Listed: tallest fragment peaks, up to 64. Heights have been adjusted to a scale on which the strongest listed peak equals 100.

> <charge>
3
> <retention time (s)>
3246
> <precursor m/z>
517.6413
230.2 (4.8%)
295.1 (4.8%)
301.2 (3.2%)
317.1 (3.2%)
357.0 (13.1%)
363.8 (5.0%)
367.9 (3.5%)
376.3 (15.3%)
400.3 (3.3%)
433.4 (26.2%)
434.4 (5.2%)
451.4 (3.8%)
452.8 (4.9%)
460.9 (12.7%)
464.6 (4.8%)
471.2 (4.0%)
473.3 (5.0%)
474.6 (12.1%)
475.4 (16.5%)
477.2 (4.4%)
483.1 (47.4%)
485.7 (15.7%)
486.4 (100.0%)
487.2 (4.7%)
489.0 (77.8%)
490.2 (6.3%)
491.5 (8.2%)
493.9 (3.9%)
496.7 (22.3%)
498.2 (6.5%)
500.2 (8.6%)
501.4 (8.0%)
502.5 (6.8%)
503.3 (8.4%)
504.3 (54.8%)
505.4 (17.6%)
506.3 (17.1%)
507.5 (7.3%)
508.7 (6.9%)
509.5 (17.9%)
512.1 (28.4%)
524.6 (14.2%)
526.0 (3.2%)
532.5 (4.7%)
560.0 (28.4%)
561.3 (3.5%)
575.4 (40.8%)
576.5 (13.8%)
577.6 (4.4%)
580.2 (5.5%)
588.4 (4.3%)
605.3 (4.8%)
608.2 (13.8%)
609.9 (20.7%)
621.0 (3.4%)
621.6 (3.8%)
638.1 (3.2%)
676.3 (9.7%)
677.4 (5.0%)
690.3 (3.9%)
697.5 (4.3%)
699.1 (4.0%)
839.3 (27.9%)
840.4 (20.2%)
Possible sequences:
1. (tmt)-YIVAYHAAGK(tmt) - 0.99
Modifications: a TMT 6/10/11-plex tag on the N-terminus and a TMT 6/10/11-plex tag on K10
Formula: C68[13C]8H117N15[15N]2O17
Theoretical neutral mass: 1549.9022 Da
Explained intensity: 49%
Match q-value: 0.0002
From protein: Pseudouridylate synthase 7 homolog (PUS7, Q96PZ0)
Location: 230-239
Taxon: Homo sapiens
Observed mass: 1549.902 Da
Residues whose order the peaks leave open: Y1-A4
Fragment matches: 357.0 [y5(2+)], 376.3 [y1], 433.4 [y2], 434.4 [y2 13C], 486.4 [y3-18], 487.2 [y3-18 13C], 489.0 [b6(2+)], 504.3 [y3], 505.4 [y3 13C], 524.6 [b7(2+)], 560.0 [b8(2+)], 575.4 [y4], 576.5 [y4 13C], 676.3 [b4], 677.4 [b4 13C]

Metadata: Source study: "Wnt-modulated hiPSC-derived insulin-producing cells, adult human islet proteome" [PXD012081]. Source species: Homo sapiens. Conditions of this sample: run type: fraction series; material: hiPSC-derived pancreatic endocrine cells and adult pancreatic islets (mixed in TMT pool); extract: basic pH reversed-phase peptide fraction. Protease: trypsin. Instrument used: Orbitrap Fusion. Fragmentation used: CID. Low-resolution MS/MS; allow 0.5 m/z on fragment masses.